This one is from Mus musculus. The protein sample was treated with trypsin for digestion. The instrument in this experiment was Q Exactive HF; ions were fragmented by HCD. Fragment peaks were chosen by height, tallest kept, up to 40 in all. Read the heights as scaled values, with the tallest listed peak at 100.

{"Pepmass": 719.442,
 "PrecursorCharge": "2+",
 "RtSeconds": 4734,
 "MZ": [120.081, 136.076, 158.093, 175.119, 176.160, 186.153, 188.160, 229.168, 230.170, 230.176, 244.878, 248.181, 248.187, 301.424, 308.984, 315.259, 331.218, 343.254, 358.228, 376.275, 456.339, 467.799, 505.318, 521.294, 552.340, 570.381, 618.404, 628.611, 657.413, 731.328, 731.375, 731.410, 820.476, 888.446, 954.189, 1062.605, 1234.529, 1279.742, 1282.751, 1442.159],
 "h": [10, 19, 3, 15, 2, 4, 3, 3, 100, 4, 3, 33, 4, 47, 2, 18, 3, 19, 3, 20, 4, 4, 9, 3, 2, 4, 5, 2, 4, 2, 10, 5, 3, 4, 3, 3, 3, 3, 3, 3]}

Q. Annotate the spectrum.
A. 230.170 cleaved tag, 376.275 y1, 343.254 b1, 136.076 immonium Y, 315.259 a1, 505.318 y2, 618.404 y3, 570.381 b3, 657.413 b4, 456.339 b2, 820.476 b5, 1062.605 b7

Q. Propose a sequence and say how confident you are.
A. (tmt)-LLNSYLEK(tmt), probability 0.99

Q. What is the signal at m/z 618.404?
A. m/z 618.404 corresponds to y3, i.e. the last 3 residues (LEK), charge 1+.